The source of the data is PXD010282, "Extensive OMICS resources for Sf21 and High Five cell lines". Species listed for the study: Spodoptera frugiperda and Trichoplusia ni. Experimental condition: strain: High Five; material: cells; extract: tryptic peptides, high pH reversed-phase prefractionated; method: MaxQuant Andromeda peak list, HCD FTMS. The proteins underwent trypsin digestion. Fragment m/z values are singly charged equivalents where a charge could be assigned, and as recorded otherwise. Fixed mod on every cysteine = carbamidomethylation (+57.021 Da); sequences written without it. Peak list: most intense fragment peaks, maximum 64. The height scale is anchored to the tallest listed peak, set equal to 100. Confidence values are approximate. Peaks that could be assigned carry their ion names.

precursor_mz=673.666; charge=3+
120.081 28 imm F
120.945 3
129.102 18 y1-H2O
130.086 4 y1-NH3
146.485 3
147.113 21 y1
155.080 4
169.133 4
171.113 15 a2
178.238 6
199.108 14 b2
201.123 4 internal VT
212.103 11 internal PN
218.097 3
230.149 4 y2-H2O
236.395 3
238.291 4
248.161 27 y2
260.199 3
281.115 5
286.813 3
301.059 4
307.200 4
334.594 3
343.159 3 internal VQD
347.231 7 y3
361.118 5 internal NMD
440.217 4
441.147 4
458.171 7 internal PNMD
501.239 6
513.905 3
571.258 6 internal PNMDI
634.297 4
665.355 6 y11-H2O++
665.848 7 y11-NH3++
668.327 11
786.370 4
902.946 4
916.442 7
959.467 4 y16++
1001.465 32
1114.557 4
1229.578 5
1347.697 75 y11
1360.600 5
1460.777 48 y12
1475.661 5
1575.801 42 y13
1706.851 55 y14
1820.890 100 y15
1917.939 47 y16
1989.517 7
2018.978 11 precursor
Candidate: TPNMDIPFREEVQDVTK
Reliability: 99%
Elemental formula: C87H139N23O30S
Calculated monoisotopic mass: 2017.9779 Da
Bonds covered: 9 of 16
Species: Trichoplusia ni
Neutral mass: 2017.976 Da
Stretches of unproven order: P7-D14